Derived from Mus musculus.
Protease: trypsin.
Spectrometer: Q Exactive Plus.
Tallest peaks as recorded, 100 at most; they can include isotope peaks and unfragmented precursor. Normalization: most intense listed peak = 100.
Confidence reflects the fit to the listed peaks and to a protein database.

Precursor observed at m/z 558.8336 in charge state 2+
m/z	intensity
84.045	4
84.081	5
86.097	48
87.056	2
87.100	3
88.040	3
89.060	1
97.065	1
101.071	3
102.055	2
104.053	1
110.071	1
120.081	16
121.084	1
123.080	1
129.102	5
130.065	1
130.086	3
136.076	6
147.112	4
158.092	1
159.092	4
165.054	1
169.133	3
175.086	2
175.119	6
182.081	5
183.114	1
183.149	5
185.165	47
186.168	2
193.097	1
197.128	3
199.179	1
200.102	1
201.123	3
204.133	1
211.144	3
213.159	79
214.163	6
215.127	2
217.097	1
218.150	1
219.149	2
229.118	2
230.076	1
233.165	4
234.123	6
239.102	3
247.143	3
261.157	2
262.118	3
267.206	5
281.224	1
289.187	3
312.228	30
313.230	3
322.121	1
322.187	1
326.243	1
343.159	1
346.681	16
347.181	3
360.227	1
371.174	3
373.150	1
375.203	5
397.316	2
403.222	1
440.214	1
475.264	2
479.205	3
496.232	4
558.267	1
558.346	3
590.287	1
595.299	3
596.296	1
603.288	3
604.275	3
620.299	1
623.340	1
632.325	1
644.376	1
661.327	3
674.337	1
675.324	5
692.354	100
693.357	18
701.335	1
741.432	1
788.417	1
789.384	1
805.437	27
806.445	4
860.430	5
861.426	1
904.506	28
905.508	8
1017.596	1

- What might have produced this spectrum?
  VLVIPVC(pam)FR
Confidence: 90%

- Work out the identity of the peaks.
  imm L/I 86.097
imm L/I M+1 87.100
imm F 120.081
imm F M+1 121.084
y1-NH3 158.092
int PV-CO 169.133
y1 175.119
int IP-CO 183.149
a2 185.165
a2 M+1 186.168
int PV 197.128
int IP 211.144
b2 213.159
b2 M+1 214.163
b3 312.228
b3 M+1 313.230
int C(pam)F 322.121
y2 322.187
int LVI 326.243
y5++ 346.681
y5++ M+1 347.181
int PVC(pam) 371.174
y6++ 403.222
y3-NH3 479.205
y3 496.232
y4 595.299
y5-NH3 675.324
y5 692.354
y5 M+1 693.357
y6-NH3 788.417
y6 805.437
y6 M+1 806.445
y7 904.506
y7 M+1 905.508
y8 1017.596